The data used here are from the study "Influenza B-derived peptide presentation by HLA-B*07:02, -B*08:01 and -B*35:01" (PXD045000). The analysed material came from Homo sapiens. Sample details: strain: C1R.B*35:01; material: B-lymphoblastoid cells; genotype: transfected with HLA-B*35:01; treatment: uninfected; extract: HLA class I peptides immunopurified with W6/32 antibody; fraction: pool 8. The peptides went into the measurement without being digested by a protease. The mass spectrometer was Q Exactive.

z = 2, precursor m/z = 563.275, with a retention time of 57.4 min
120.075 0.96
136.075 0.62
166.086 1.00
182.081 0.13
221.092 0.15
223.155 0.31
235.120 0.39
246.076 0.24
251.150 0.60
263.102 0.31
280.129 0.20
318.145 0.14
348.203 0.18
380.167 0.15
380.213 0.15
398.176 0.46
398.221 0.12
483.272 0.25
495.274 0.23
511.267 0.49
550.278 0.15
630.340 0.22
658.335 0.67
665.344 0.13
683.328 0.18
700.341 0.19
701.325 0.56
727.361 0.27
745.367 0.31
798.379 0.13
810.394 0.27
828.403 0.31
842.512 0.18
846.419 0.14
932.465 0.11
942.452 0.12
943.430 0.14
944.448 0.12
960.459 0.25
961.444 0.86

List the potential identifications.
- YPHIFSTNF, probability 0.99

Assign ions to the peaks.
{"166.086": "y1", "280.129": "y2", "511.267": "b4", "658.335": "b5", "745.367": "b6", "846.419": "b7", "960.459": "b8", "263.102": "y2-NH3", "727.361": "b6-H2O", "828.403": "b7-H2O", "942.452": "b8-H2O", "943.430": "b8-NH3", "483.272": "a4", "630.340": "a5", "932.465": "a8", "223.155": "int HI-CO", "235.120": "int PH", "251.150": "int HI", "348.203": "int PHI", "398.221": "int HIF", "495.274": "int PHIF", "136.075": "imm Y"}

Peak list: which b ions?
b4, b5, b6, b7 and b8.

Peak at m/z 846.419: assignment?
The m/z 846.419 peak is b7, meaning the first 7 residues (YPHIFST), charge 1+.

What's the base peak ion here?
It is y1 at m/z 166.086: the last residue (F), charge 1+.